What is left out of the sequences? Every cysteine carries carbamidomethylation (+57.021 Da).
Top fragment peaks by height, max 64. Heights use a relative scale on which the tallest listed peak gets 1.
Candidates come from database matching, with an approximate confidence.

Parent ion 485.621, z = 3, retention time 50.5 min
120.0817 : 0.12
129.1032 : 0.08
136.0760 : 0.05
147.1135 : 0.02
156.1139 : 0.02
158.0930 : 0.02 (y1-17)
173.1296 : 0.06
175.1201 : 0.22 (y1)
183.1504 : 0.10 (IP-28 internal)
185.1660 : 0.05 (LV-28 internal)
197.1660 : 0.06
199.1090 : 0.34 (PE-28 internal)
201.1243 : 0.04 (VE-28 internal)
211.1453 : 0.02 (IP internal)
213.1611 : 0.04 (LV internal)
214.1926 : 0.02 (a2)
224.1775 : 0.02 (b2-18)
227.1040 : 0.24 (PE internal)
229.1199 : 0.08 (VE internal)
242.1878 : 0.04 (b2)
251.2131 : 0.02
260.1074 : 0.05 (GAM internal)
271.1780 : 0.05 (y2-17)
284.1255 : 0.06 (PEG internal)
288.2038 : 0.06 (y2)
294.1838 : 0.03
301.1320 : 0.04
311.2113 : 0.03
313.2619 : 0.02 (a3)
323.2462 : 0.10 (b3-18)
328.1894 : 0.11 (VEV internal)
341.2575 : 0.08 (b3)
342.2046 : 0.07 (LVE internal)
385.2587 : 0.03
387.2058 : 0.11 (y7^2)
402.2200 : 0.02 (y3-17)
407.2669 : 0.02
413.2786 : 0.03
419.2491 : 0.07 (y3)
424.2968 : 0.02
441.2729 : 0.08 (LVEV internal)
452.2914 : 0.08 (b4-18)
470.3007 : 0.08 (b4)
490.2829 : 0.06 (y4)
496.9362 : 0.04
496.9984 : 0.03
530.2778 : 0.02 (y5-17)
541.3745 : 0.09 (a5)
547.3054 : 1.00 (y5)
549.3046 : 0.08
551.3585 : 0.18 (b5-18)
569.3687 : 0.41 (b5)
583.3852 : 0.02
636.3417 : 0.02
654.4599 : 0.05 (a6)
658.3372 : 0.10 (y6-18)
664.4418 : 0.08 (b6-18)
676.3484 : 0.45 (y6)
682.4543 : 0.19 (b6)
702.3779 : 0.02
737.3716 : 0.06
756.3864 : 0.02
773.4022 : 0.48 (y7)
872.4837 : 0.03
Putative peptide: KLVEVIPEGAMLR
Conf.: very high
Also possible: n/a
Modifications: none
Molecular formula: C65H115N17O18S
Matched intensity: 85%
Protein's organism: Homo sapiens
Order not fixed by the main ion series: K1-L2

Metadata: The origin of the sample is Homo sapiens. Peptide fragmentation: HCD.